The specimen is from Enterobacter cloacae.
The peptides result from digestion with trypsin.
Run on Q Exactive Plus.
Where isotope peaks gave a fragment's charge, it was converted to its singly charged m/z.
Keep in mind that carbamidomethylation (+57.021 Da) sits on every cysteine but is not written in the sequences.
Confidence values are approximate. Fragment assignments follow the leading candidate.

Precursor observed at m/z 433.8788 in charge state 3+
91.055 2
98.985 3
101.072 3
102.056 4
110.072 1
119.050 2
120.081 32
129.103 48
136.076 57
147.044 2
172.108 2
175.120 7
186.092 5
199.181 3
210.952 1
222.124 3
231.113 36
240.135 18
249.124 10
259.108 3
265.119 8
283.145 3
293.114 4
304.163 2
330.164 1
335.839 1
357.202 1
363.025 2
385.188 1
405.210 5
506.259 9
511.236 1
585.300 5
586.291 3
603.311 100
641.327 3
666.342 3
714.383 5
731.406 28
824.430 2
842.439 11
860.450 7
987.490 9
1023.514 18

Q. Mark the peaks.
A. y1 175.120; y2 304.163; y3 405.210; y4 506.259; y5 603.311; y6 731.406; y7 860.450; y8 1023.514; y5-H2O 585.300; y6-NH3 714.383; y6-H2O++ 357.202; y7-H2O 842.439; b2-H2O 259.108; a1 102.056; a2 249.124; int. YE-CO 265.119; int. YE 293.114; immonium F 120.081; immonium Y 136.076

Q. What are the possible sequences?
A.
1) EFYEKPTTER, probability 0.99